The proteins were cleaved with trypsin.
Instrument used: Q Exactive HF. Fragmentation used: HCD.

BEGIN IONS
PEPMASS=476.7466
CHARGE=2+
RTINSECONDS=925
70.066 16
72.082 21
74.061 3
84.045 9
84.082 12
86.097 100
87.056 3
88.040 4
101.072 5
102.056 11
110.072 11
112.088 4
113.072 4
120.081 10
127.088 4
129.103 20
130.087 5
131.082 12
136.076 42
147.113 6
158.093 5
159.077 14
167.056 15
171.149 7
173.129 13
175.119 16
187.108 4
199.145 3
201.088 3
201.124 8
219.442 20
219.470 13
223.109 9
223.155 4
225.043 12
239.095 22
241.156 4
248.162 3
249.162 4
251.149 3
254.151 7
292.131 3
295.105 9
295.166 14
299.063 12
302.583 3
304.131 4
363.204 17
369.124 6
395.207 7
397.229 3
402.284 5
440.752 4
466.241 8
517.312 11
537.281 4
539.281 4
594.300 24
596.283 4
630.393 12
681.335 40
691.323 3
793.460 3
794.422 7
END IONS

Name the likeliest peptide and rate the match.
ASLSGAAGYR
Confidence in the match: 0.99

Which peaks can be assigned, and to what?
86.097 = L/I immonium | 112.088 = R-NH3 immonium | 131.082 = a2 | 136.076 = Y immonium | 158.093 = y1-NH3 | 159.077 = b2 | 173.129 = int. SL-CO | 175.119 = y1 | 201.124 = int. SL | 254.151 = b3-H2O | 292.131 = int. AGY | 395.207 = y3 | 466.241 = y4 | 537.281 = y5 | 594.300 = y6 | 681.335 = y7 | 794.422 = y8

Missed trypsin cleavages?
It has none.

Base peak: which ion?
The ion L/I immonium gives the peak at m/z 86.097; it corresponds to the immonium ion of leucine or isoleucine.